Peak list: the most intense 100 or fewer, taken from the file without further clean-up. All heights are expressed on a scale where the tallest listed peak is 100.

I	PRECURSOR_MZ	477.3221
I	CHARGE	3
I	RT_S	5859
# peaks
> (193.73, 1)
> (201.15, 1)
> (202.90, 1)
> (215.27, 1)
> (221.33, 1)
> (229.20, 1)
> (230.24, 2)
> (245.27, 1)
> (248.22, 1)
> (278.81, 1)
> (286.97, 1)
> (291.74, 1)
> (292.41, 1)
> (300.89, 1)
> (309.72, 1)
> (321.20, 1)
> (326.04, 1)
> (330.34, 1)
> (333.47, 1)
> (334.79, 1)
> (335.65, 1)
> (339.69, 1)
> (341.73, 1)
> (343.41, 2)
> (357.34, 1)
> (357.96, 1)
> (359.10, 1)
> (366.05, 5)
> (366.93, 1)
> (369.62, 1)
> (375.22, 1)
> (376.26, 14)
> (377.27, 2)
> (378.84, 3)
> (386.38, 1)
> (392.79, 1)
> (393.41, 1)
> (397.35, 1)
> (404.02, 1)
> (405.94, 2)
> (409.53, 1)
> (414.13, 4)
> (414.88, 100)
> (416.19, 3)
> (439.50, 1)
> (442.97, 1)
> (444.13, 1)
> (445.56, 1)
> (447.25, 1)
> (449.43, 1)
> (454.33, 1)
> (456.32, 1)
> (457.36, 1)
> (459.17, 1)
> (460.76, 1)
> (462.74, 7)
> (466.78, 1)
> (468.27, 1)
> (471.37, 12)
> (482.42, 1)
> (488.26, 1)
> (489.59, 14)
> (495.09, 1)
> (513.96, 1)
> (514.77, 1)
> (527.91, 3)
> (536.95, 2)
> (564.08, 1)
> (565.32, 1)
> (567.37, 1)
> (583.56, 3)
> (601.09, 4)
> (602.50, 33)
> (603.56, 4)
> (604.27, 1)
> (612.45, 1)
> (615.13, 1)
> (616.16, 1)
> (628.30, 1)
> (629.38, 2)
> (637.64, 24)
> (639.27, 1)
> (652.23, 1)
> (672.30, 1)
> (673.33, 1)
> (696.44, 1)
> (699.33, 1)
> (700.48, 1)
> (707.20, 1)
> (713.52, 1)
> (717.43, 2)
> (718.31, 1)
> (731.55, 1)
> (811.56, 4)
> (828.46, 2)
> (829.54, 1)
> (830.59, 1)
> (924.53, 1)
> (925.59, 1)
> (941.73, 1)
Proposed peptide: [TMT6plex]-RLTLDIIK[TMT6plex] 99%
Theoretical neutral mass: 1428.9434 Da
Organism: Paratrimastix pyriformis
Stretches of unproven order: R1-T3, L4-D5
Labelled peaks:
  376.26 y1
  489.59 y2
  602.50 y3
  416.19 y5^2+
  414.88 b5^2+
  527.91 b7^2+
  811.56 b5-NH3
  377.27 y1 13C
  603.56 y3 13C

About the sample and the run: Sampled organism(s): Paratrimastix pyriformis. Sample conditions: material: cells; tmt channels: differential centrifugation subcellular fractions (LOPIT). The digest was prepared with trypsin. Acquired on Orbitrap Fusion with CID. Fragment masses are of low resolution, good to about 0.5 m/z.